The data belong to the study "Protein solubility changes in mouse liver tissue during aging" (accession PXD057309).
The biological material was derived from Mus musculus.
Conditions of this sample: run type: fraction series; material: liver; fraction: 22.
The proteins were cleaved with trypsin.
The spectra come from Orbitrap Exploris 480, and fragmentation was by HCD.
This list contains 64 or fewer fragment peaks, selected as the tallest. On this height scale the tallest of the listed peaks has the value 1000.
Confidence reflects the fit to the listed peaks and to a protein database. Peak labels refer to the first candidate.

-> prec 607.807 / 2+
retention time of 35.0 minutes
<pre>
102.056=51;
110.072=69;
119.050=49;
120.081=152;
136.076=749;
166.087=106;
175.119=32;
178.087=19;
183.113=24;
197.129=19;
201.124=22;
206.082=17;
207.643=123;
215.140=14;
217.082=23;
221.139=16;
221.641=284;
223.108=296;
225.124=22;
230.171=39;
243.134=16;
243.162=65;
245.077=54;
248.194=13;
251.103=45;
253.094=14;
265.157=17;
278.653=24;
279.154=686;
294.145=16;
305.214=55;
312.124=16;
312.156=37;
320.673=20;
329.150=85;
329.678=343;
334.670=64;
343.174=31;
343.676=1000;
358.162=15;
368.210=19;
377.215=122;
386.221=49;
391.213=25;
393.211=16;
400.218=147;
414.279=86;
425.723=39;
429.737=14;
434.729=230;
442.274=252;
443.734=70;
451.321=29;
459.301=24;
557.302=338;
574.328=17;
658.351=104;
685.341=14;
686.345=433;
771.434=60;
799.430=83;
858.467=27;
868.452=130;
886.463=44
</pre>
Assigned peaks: {"y1 +F": 166.087, "y2 +Y": 329.150, "b1 +(+304.21)-H": 442.274, "b2 +D": 557.302, "b3 +E": 686.345, "b4 +L": 799.430, "b4^2+": 400.218, "b5 +S": 886.463, "b5^2+": 443.734, "b4-18^2+": 391.213, "b5-18": 868.452, "b5-18^2+": 434.729, "a1": 414.279, "a3": 658.351, "a4": 771.434, "a5": 858.467, "internal LS-18": 183.113, "internal LS": 201.124, "internal EL-28": 215.140, "internal DE-28": 217.082, "internal SY-28": 223.108, "internal EL-18": 225.124, "internal EL": 243.134, "internal DE": 245.077, "internal SY": 251.103, "internal DEL": 358.162, "imm E": 102.056, "imm H": 110.072, "imm F": 120.081, "imm Y": 136.076, "cleaved tag": 305.214}
Possible sequences:
- (+304.21)-HDELSYF: very strong
Mods: a TMTpro tag on the N-terminus | Formula: C50[13C]7H80N10[15N]2O17 | Calculated monoisotopic mass: 1213.5940 Da | Matched intensity: 54% | Bonds covered: 6 of 6 | Protein's organism: Mus musculus | Residues the ladder does not order: none